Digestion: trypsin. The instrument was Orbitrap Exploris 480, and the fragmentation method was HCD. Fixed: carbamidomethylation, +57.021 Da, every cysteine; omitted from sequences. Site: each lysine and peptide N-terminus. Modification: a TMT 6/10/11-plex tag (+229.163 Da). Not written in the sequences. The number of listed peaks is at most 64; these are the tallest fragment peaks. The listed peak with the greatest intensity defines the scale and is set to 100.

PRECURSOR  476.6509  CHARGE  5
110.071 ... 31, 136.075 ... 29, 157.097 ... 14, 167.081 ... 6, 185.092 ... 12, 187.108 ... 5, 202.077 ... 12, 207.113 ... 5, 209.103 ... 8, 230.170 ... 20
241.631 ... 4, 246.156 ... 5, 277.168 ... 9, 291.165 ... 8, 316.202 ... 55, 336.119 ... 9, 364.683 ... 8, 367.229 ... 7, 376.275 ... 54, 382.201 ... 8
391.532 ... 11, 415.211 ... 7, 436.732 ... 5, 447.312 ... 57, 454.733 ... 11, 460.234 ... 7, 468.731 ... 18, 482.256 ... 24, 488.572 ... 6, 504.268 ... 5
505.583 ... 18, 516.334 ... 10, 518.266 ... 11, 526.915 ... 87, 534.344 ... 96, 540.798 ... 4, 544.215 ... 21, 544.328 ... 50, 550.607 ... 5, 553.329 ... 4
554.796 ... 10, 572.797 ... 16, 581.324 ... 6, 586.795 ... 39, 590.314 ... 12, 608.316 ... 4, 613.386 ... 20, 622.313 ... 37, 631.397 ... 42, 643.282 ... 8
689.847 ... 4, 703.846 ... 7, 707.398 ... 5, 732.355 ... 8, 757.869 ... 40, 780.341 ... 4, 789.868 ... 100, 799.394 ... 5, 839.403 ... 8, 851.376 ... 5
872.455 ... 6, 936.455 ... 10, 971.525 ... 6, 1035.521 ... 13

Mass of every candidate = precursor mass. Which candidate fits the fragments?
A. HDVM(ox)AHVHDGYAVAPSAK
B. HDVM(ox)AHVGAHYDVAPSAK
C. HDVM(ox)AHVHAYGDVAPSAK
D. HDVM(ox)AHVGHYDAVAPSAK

Option C.

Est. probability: 0.99
Assignments:
ion	m/z
immonium H	110.071
immonium Y	136.075
internal-PS-CO	157.097
internal-PS-H2O	167.081
internal-PS	185.092
internal-AH	209.103
intact tag	230.170
b2++	241.631
b3++	291.165
y4++	316.202
internal-YGD	336.119
b4++	364.683
b1	367.229
y1	376.275
b8+++	391.532
b9+++	415.211
y2	447.312
b6++	468.731
b2	482.256
b11+++	488.572
y3-H2O	516.334
b7++	518.266
b12+++	526.915
y3	534.344
a3	553.329
b3	581.324
b8++	586.795
y4-H2O	613.386
b9++	622.313
y4	631.397
b10++	703.846
b11++	732.355
b12++	789.868
b5	799.394
b13++	839.403
b6-CH4SO	872.455
b6	936.455
b7-CH4SO	971.525
b7	1035.521